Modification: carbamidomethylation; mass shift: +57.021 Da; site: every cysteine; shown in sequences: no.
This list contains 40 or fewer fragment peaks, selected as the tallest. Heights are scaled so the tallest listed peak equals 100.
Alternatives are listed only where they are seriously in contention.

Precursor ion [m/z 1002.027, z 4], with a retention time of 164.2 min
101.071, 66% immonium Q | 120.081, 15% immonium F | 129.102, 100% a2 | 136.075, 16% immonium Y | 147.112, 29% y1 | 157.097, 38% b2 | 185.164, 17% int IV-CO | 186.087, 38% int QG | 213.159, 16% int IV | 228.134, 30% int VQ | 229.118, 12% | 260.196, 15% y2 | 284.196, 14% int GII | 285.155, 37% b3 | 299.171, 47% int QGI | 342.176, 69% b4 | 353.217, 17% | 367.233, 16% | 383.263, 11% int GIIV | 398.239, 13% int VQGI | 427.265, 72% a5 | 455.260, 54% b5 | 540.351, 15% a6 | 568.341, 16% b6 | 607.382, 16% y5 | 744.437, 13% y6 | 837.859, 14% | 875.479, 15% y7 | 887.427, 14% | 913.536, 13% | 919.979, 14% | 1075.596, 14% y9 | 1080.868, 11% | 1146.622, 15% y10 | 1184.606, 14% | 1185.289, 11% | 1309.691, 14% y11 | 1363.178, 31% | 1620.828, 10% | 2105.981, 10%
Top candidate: GVQGIIVVNTEGIPIKSTMDNPTTTQYASLMHSFILK picked at isotope +1
Estimated probability: 0.45
Runners-up: GVQGIIVVNTEGIPIKSTMDNPTTTQ(+0.98)YASLMHSFILK (0.35); GVQGIIVVNTEGIPIKSTMDN(+0.98)PTTTQYASLMHSFILK (0.10)
Organism: Homo sapiens | Observed mass: 4004.079 Da (M+1 peak)

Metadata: The sample analysed here came from Homo sapiens. Sample conditions: method: strong cation exchange fractionation; extract: strong cation exchange peptide fraction; fraction: SCX fraction 2. Proteins were proteolysed with trypsin. MS2 fragmentation method: HCD.